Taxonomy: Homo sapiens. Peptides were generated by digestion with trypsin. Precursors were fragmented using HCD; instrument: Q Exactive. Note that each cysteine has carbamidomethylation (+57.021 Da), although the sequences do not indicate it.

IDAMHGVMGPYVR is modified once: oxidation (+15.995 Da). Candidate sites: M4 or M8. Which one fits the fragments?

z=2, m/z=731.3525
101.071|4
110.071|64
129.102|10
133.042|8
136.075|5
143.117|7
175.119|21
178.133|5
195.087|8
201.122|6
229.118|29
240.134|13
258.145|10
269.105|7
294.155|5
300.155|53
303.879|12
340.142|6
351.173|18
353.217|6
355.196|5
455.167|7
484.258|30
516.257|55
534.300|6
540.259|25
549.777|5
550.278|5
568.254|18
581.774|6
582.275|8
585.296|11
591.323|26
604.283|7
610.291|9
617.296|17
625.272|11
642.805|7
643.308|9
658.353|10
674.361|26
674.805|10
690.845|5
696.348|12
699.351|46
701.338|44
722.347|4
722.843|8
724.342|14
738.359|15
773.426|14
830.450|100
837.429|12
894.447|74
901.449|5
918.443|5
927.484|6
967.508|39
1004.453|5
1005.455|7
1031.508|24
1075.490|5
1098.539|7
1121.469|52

Modification site M8, peptide IDAMHGVM(ox)GPYVR. For y9 2+ at 516.257, y8 at 894.447 and y9 at 1031.508, M8 gives a match and placement on M4 gives none.

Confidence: firm
Ion assignments: imm H 110.071, imm Y 136.075, y1 175.119, int HG 195.087, a2 201.122, b2 229.118, int MH 269.105, int HGV 294.155, b3 300.155, int AMH 340.142, int DAMH 455.167, y9-CH4SO 2+ 484.258, y9 2+ 516.257, y4 534.300, a5 540.259, y10-CH4SO 2+ 549.777, y10-CH4SO 2+ 13C 550.278, b5 568.254, y10 2+ 581.774, y10 2+ 13C 582.275, y11-CH4SO 2+ 585.296, y5 591.323, y11 2+ 617.296, b6 625.272, y6-CH4SO 674.361, y12 2+ 674.805, a7 696.348, p-CH4SO 2+ 699.351, p-H2O 2+ 722.347, p-NH3 2+ 722.843, b7 724.342, y6 738.359, y7-CH4SO 773.426, y8-CH4SO 830.450, y7 837.429, y8 894.447, y9-CH4SO 967.508, y9 1031.508